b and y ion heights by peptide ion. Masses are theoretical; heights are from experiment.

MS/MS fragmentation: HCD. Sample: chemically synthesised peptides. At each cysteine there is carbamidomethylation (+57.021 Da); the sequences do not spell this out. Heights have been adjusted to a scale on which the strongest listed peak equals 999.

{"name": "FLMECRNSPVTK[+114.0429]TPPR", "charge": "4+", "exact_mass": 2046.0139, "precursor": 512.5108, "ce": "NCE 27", "m_z": [175.119,185.116,235.640,261.160,272.172,356.709,369.224,407.233,470.272,505.293,519.728,552.614,568.255,596.294,617.789,633.989,668.313,712.410,763.896,813.458,828.418,912.526,1038.450], "int": [110,100,30,380,120,80,999,290,659,80,60,100,40,629,50,270,70,200,90,290,190,40,60], "label": ["y1","y3++","y4++","b2","y2","y5++","y3","y6++","y4","y8++","b8++","y13+++","b9++","y14+++","b10++","y15+++","b11++","y5","y12++","y6","y13++","y7","b8"]}

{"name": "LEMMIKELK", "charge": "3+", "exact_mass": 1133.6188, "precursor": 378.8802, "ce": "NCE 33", "m_z": [147.113,243.134,260.197,315.713,374.174,381.233,389.239,446.753,505.215,511.275,517.334,630.419,761.459,875.437,892.499], "int": [874,534,885,68,148,261,522,227,45,45,999,965,840,23,68], "label": ["y1","b2","y2","y5++","b3","y6++","y3","y7++","b4","y8++","y4","y5","y6","b7","y7"]}

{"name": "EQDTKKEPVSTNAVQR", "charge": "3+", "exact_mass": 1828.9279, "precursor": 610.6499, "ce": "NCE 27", "m_z": [175.119,258.108,303.178,402.246,430.211,473.283,486.267,528.272,571.788,587.326,614.836,678.883,688.374,714.852,729.407,730.373,775.406,786.921,859.416,874.474,971.527], "int": [71,143,71,178,36,250,392,143,71,357,107,107,321,36,250,71,999,606,143,71,143], "label": ["y1","b2","y2","y3","b7++","y4","y9++","b9++","b10++","y5","y11++","y12++","y6","b13++","y13++","b6","y7","y14++","b7","y8","y9"]}

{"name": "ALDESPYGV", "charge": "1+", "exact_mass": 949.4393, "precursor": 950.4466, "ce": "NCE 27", "m_z": [300.155,338.171,429.198,435.224,516.230,522.256,613.283,651.298,766.325,776.346,833.368], "int": [20,40,10,999,80,180,40,10,20,70,70], "label": ["b3","y3","b4","y4","b5","y5","b6","y6","y7","b7","b8"]}

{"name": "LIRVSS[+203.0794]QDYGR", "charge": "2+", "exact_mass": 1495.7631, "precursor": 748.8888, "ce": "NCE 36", "m_z": [175.119,227.175,232.140,383.277,395.204,482.345,510.231,635.805,692.347,928.401,1015.433,1102.574,1114.501,1322.659], "int": [180,40,30,110,999,20,30,30,20,20,40,490,90,30], "label": ["y1","b2","y2","b3","y3","b4","y4","y9++","y10++","y6","y7","b8","y8","b10"]}

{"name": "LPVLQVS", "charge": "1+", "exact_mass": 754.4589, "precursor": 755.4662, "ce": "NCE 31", "m_z": [106.050,205.118,211.144,310.213,333.177,423.297,446.261,551.355,642.382,650.424], "int": [50,20,360,999,80,340,50,629,110,280], "label": ["y1","y2","b2","b3","y3","b4","y4","b5","y6","b6"]}

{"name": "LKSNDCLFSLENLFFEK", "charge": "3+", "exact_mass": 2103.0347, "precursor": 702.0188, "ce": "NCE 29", "m_z": [147.113,242.186,276.155,329.218,359.663,416.205,423.224,443.261,463.735,489.739,520.277,533.255,558.288,570.292,589.797,637.327,654.319,683.376,711.340,718.319,767.882,797.419,831.403,926.462,978.471,979.472,1039.546,1065.503,1126.578,1178.587,1273.646,1307.630], "int": [170,120,200,20,40,60,500,30,10,40,60,120,120,649,30,30,30,240,60,400,60,739,649,999,270,120,390,300,749,90,210,30], "label": ["y1","b2","y2","b3","b6++","b7++","y3","b4","y7++","b8++","y8++","b9++","b5","y4","b10++","y10++","b11++","y5","b12++","b6","b13++","y6","b7","y7","b8","b16++","y8","b9","y9","b10","y10","b11"]}

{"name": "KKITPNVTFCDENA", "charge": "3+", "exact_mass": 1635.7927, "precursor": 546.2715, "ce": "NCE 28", "m_z": [129.102,204.098,257.197,341.716,370.281,391.250,441.774,471.329,515.308,595.324,652.837,682.425,717.358,774.380,781.493,856.314,882.541,1029.609], "int": [170,310,30,20,80,160,280,170,280,340,999,90,509,190,170,10,100,90], "label": ["b2++","y2","b2","b6++","b3","b7++","b8++","b4","b9++","b10++","b11++","b6","b12++","b13++","b7","y7","b8","b9"]}

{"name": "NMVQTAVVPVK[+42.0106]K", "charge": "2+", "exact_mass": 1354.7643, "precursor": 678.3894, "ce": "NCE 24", "m_z": [147.113,246.091,317.218,345.159,473.218,506.314,513.340,574.265,612.408,645.302,711.476,744.371,782.513,843.439,883.561,940.492,1011.620,1039.560,1110.688,1209.666], "int": [180,470,80,539,110,30,999,70,260,80,400,130,330,120,569,240,679,20,240,30], "label": ["y1","b2","y2","b3","b4","y9++","y4","b5","y5","b6","y6","b7","y7","b8","y8","b9","y9","b10","y10","b11"]}

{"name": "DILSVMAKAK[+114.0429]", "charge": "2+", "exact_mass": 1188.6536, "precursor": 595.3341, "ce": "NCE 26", "m_z": [229.118,261.156,332.193,342.202,381.221,424.737,429.234,460.288,481.279,528.303,531.325,659.343,662.365,730.380,761.434,848.466,858.475,929.512,961.550], "int": [569,90,100,300,50,20,180,170,280,70,400,50,999,40,420,919,10,60,290], "label": ["b2","y1","y2","b3","y6++","y7++","b4","y3","y8++","b5","y4","b6","y5","b7","y6","y7","b8","b9","y8"]}

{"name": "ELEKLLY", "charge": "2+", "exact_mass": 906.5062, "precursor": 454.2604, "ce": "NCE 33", "m_z": [182.081,243.134,295.165,372.177,408.249,500.271,536.344,613.356,665.387,726.440], "int": [999,60,120,20,20,20,110,70,130,20], "label": ["y1","b2","y2","b3","y3","b4","y4","b5","y5","b6"]}

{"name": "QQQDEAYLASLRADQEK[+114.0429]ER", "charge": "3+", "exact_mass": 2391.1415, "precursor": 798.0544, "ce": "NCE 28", "m_z": [175.119,257.124,385.183,546.299,629.829,673.345,708.863,765.405,803.401,846.937,882.455,946.977,1004.490,1068.519], "int": [70,180,50,40,80,300,579,619,160,999,939,609,959,779], "label": ["y1","b2","b3","y3","y9++","y10++","y11++","y12++","y5","y13++","y14++","y15++","y16++","y17++"]}

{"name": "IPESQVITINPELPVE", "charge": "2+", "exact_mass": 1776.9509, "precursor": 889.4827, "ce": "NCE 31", "m_z": [148.060,211.144,247.129,340.187,344.182,457.266,555.277,654.346,683.361,767.430,797.404,868.477,981.562,1095.604,1321.700,1434.784], "int": [30,20,120,90,999,100,50,200,60,120,20,70,70,120,40,30], "label": ["y1","b2","y2","b3","y3","y4","b5","b6","y6","b7","y7","b8","b9","b10","b12","b13"]}